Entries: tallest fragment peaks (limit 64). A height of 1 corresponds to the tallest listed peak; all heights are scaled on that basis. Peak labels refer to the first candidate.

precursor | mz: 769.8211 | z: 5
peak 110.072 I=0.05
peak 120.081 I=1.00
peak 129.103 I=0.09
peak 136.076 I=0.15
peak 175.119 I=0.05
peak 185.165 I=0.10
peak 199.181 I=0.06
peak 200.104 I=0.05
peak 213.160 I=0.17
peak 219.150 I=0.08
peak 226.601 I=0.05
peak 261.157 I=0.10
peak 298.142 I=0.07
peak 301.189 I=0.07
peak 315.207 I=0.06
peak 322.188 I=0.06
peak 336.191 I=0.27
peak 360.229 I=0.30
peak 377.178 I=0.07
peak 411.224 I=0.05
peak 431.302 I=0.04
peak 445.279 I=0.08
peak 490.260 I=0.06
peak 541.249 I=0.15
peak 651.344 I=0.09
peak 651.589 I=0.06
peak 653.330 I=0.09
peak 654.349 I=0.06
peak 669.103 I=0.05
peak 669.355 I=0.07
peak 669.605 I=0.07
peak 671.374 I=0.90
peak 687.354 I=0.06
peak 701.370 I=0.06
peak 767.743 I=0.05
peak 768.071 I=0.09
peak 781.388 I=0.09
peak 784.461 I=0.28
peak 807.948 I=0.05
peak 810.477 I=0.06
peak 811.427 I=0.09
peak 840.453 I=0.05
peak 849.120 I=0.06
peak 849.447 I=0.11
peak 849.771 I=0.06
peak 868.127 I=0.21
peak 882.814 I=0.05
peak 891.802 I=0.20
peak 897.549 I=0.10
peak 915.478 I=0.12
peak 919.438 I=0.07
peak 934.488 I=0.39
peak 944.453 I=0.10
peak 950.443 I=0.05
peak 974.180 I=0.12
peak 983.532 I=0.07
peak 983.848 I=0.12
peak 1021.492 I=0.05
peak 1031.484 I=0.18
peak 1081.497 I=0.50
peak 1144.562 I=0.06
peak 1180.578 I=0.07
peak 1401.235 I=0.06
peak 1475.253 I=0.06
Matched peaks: 261.157 y2+ +NK, 445.279 y4+ +AL, 671.374 y6+ +PE, 336.191 y6++, 784.461 y7+ +I, 897.549 y8+ +I, 687.354 b6+, 840.453 b14++, 767.743 b19+++, 811.427 b20+++ +M, 849.120 b21+++ +L, 868.127 b22+++ +G, 891.802 b23+++ +A, 915.478 b24+++ +A, 1401.235 b25++ +G, 934.488 b25+++, 983.532 b26+++ +F, 129.103 y1-H2O+, 654.349 y6-NH3+, 200.104 QA internal, 298.142 PEA internal, 322.188 IHA internal, 411.224 IPEA internal, 110.072 imm. H, 120.081 imm. F, 136.076 imm. Y, 768.071 b19+++ iso1, 849.447 b21+++ iso1
Ranked matches:
- KPENFAKYQAFELIHARWAMLGAAGFIIPEALNK | fairly high, 90%
Mass error: +10.5 ppm
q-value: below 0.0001
Order not shown by the fragments: K1-A6, K7-I14, H15-A19, P29-E30, A31-L32, N33-K34

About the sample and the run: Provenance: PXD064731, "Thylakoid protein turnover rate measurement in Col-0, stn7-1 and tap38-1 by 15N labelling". organism=Arabidopsis thaliana. Sample details: strain: Col-0; genotype: wild type; treatment: 15N metabolic labelling. Proteins were proteolysed with trypsin. Instrument used: Orbitrap Exploris 240. Fragmentation used: HCD.